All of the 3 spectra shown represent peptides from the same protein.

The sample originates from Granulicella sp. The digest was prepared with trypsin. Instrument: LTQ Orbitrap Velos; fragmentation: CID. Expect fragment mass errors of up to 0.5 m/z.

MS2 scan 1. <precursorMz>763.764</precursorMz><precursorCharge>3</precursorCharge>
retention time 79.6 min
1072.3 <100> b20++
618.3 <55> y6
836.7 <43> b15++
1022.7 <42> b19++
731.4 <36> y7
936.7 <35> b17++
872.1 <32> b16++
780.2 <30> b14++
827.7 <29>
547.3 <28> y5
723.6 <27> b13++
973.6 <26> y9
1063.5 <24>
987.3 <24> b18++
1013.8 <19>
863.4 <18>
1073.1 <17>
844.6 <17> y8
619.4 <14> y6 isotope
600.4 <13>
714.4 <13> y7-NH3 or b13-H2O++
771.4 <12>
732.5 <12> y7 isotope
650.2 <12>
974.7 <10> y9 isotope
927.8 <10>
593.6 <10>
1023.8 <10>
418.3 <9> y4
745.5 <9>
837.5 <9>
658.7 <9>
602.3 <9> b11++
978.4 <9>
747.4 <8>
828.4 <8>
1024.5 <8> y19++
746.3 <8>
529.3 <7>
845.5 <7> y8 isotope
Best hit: LELTNKQTAGFLELLAETAVK
How sure: almost certain

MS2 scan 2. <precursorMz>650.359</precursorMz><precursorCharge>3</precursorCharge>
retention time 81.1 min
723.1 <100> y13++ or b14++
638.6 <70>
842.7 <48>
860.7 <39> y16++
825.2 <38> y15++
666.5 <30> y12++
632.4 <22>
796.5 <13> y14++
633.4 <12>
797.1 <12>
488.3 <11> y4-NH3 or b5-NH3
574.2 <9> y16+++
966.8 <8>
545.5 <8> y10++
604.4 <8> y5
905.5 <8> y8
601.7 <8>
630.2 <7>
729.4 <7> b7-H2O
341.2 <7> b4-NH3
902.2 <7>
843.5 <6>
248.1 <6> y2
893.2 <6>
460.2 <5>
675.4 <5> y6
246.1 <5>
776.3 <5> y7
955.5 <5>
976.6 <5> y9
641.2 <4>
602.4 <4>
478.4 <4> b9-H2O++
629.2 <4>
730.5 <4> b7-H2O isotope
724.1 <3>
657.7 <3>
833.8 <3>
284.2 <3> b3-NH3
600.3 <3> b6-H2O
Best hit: QTAGFLELLAETAVKETK
How sure: almost certain

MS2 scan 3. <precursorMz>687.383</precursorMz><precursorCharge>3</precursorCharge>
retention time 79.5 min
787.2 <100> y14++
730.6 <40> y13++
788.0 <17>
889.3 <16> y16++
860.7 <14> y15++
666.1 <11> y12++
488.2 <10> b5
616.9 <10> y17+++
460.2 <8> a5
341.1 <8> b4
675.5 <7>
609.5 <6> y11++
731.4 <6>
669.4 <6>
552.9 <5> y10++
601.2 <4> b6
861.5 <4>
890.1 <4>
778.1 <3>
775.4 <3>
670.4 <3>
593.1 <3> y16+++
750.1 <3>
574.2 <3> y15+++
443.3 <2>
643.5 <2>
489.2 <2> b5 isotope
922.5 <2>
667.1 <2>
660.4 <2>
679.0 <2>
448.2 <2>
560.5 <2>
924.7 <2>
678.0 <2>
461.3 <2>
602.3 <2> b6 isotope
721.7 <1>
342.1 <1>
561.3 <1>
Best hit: (pyro)-QTAGFLELLAETAVKETKK
How sure: almost certain

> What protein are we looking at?
Viral histone-like protein (HDF16_003029, A0A7W7ZE98, Granulicella aggregans).

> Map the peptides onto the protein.
LELTNKQTAGFLELLAETAVK (18-38), QTAGFLELLAETAVKETK (24-41), QTAGFLELLAETAVKETKK (24-42).

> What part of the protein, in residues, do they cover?
In residues: 25 of 98, or 26%.